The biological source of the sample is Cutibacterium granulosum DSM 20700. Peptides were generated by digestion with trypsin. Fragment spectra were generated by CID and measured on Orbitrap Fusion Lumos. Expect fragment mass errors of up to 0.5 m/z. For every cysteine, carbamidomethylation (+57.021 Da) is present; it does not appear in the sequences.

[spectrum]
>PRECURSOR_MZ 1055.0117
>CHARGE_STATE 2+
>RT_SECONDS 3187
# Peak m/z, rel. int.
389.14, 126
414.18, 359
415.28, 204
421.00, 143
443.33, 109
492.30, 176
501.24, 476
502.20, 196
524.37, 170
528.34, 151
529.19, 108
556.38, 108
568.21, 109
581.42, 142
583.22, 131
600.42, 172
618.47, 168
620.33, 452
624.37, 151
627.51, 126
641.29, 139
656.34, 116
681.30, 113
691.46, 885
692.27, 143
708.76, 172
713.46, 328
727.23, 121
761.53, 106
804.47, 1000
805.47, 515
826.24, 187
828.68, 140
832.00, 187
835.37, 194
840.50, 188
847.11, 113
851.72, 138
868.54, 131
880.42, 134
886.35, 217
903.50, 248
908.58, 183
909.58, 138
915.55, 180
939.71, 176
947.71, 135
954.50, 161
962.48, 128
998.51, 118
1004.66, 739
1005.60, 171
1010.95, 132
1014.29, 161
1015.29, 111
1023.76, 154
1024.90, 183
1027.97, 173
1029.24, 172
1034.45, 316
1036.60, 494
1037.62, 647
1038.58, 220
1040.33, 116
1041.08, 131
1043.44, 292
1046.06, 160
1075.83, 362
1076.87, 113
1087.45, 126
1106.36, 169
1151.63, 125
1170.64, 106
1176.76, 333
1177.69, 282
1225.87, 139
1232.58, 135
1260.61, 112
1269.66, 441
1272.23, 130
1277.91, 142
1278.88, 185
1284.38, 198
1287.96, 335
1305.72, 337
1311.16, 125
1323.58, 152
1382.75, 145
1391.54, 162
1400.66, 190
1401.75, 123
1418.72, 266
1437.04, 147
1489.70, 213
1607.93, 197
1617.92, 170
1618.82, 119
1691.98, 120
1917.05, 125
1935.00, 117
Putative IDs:
1. TDDVAGDGTTTATVLAQAM(ox)VR (0.99)
PTMs: oxidation on M19
Theoretical neutral mass: 2108.0056 Da
Error: +1.6 ppm
Explained intensity: 41%
Bonds covered: 11 of 20
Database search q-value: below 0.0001
Taxon: Cutibacterium granulosum
Precursor neutral mass: 2108.009 Da
Peaks accounted for:
  804.47 y7
  691.46 y6
  1004.66 y9
  805.47 y7 isotope
  620.33 y5
  1075.83 y10
  1305.72 b14
  1176.76 y11
  713.46 b8-H2O
  1034.45 b11
  1177.69 y11 isotope
  1418.72 b15
  903.50 y8
  1489.70 b16
  1607.93 y16
  1400.66 b15-H2O
  915.55 b10-H2O
  492.30 y4
  1005.60 y9 isotope
  1617.92 b17
  1046.06 p-H2O++
  692.27 y6 isotope
  1277.91 y12
  1087.45 b12-H2O
  1917.05 b20-H2O
  1401.75 b15-H2O isotope
  1618.82 b17 isotope
  1935.00 b20
  656.34 b7-H2O
  1076.87 y10 isotope